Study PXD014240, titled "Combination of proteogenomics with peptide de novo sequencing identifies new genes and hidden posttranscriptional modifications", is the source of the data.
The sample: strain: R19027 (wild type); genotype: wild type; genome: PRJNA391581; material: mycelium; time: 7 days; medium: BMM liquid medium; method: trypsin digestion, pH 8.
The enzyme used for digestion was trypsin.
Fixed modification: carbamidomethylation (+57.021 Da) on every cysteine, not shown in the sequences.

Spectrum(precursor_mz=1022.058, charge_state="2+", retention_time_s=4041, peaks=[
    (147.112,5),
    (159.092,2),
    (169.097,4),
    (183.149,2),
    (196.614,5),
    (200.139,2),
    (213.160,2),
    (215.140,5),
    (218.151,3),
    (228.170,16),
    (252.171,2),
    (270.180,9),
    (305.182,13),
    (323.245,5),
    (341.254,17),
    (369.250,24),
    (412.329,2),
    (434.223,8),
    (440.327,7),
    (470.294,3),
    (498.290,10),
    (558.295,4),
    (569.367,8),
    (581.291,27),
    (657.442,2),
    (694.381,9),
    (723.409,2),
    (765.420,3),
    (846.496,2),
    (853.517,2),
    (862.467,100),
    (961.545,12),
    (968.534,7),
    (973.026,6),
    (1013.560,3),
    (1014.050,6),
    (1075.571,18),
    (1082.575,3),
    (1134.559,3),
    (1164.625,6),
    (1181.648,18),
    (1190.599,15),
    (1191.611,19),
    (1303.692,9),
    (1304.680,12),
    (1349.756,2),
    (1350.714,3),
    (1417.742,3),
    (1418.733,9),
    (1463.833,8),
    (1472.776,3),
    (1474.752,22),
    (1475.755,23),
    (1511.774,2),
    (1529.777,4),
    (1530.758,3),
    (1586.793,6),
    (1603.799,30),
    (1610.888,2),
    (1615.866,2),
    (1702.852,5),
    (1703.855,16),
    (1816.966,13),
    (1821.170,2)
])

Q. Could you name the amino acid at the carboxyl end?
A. K (lysine).

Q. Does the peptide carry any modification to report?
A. Nope.

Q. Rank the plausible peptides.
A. VKLVEGNLDNVPALFESAK - high, 99%

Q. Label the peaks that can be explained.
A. 147.11: y1; 218.15: y2; 305.18: y3; 434.22: y4; 581.29: y5; 694.38: y6; 765.42: y7; 862.47: y8; 961.55: y9; 1075.57: y10; 1190.60: y11; 1303.69: y12; 1417.74: y13; 1474.75: y14; 1603.80: y15; 1702.85: y16; 228.17: b2; 341.25: b3; 440.33: b4; 569.37: b5; 853.52: b8; 968.53: b9; 1082.58: b10; 1181.65: b11; 1349.76: b13; 200.14: y2-H2O; 1586.79: y15-NH3; 323.25: b3-H2O; 723.41: b7-NH3; 1164.63: b11-NH3; 412.33: a4; 1013.56: prec-NH3++; 169.10: int(PA); 213.16: int(LV); 470.29: int(KLVE); 558.30: int(PALFE); 1191.61: y11 M+1; 1475.76: y14 M+1

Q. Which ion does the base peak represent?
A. m/z 862.467, ion y8, the last 8 residues (PALFESAK), charge 1+.

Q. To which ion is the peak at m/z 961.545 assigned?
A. That's y9 at m/z 961.545, in other words the last 9 residues (VPALFESAK), charge 1+.